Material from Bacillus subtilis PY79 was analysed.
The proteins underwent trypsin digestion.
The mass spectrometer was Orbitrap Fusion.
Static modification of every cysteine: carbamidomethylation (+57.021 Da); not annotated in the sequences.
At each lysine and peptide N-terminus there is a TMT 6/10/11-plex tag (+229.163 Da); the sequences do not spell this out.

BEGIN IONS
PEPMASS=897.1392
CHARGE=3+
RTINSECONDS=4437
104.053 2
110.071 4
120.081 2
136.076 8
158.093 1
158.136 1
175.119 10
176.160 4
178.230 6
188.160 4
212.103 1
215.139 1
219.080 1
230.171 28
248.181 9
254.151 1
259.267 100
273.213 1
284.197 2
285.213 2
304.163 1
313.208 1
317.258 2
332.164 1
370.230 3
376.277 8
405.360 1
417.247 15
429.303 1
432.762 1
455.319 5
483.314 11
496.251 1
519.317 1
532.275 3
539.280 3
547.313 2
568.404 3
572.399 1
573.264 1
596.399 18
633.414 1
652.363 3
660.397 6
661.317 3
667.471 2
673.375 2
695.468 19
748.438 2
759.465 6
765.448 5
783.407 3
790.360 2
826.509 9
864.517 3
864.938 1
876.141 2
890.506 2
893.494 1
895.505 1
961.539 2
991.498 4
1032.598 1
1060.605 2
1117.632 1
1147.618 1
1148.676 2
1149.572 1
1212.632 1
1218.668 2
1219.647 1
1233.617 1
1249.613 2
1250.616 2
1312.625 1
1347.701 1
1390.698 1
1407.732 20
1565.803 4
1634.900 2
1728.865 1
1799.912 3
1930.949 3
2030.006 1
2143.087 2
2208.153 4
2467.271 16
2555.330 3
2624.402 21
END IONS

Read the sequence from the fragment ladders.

The precursor, m/z 897.1392 with charge state 3+, has neutral mass 2688.396 Da.

y series | from C-terminus | start H2O + H+ (19.018):
y1 175.119: +156.101 = R
y2 304.163: +129.044 = E
y3 417.247: +113.084 = L/I
y4 532.275: +115.028 = D
y5 661.317: +129.042 = E
y6 790.360: +129.043 = E
y7 1147.618: +357.258 = K(+229.16)
y9 1407.732: +260.114 = maybe L/I + M(+15.99), or P + Y; order not shown
y11 1565.803: +158.071 = maybe A + S, or G + T; order not shown
y12 1728.865: +163.062 = Y
y13 1799.912: +71.047 = A
y14 1930.949: +131.037 = M
y15 2030.006: +99.057 = V
y16 2143.087: +113.081 = L/I
MH+ exceeds the last y ion by 546.32, corresponding to an unassigned stretch

From a start of one proton (1.007), the b ions read from the N-terminal end:
b? 547.313: +546.306 = an unassigned stretch
b? 660.397: +113.084 = L/I
b? 759.465: +99.068 = V
b? 890.506: +131.041 = M
b? 961.539: +71.033 = A

Reading, N- to C-terminus: [546.306 Da]LVMAY[158.071 Da][260.114 Da]KEEDLER (unresolved stretches are given as masses). Mass does not tell L from I, so L stands for either.

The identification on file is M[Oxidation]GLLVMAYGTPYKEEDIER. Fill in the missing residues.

[TMT6plex]-M[Oxidation]GL weighs 546.304, for the gap of 546.306.
GT weighs 158.069, for the gap of 158.071.
PY weighs 260.116, for the gap of 260.114.
Peptide mass: 2688.391 Da (calculated).

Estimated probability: 0.99
Fragment annotation: M immonium at 104.053, Y immonium at 136.076, y1-17 at 158.093, y1 at 175.119, whole tag at 230.171, internal-GLL at 284.197, y2 at 304.163, b2-64 at 370.230, y3 at 417.247, b3-64 at 483.314, a3 at 519.317, y4 at 532.275, b3 at 547.313, b4-64 at 596.399, b4 at 660.397, y5 at 661.317, b5-64 at 695.468, b5 at 759.465, y11^2 at 783.407, y6 at 790.360, b6-64 at 826.509, y12^2 at 864.938, b6 at 890.506, b7 at 961.539, internal-PYKEED at 991.498, b8-64 at 1060.605, b9-64 at 1117.632, y7 at 1147.618, y9-17 at 1390.698, y9 at 1407.732, y11 at 1565.803, y12 at 1728.865, y13 at 1799.912, y14 at 1930.949, y15 at 2030.006, y16 at 2143.087